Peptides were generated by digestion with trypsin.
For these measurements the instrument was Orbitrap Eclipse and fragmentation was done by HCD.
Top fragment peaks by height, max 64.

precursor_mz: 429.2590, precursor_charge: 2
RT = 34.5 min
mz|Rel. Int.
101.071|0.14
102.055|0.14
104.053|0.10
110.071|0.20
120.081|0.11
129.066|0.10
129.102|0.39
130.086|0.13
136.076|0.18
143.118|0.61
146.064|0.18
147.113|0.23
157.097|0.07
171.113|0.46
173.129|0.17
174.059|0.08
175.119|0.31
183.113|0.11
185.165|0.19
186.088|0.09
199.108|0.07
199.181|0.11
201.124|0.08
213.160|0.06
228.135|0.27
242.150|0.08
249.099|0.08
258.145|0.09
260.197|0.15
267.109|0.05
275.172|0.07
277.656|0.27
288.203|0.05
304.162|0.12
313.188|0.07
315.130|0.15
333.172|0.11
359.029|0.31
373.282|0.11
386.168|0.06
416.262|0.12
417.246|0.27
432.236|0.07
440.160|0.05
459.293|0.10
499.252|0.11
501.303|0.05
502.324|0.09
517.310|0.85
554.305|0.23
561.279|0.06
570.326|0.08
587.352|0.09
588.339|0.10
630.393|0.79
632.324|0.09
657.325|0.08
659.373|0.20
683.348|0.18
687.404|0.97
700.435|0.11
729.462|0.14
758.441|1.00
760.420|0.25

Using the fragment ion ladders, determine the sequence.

Taking the precursor at m/z 429.2590 with its charge of 2+, we get a neutral mass of 856.503 Da.

y ladder from the C-terminus, baseline water + proton = 19.018:
y1 147.113: +128.095 = K
y2 260.197: +113.084 = L/I
y3 373.282: +113.085 = L/I
y4 502.324: +129.042 = E
y6 687.404: +185.080 = possibly A + N, or G + Q
y7 758.441: +71.037 = A
From the end of the y ladder to the whole peptide (MH+): 99.07 = V

b ions in order from the N-terminus, measured from a proton (1.007):
b2 171.113: +170.106 = possibly A + V, or G + L/I
b3 228.135: +57.022 = G

The complement of y 502.324 lies 128.06 from b 228.135: Q

Peptide: VAGQELLK | calculated mass: 856.502 Da. The ladders do not distinguish L from I.

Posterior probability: 99%
Ion assignments: 758.441 is y7, 687.404 is y6, 143.118 is a2, 171.113 is b2, 129.102 is y1-H2O, 228.135 is b3, 147.113 is y1, 260.197 is y2, 315.130 is GQE internal, 102.055 is imm(E), 101.071 is imm(Q), 130.086 is y1-NH3, 373.282 is y3, 502.324 is y4, 386.168 is AGQE internal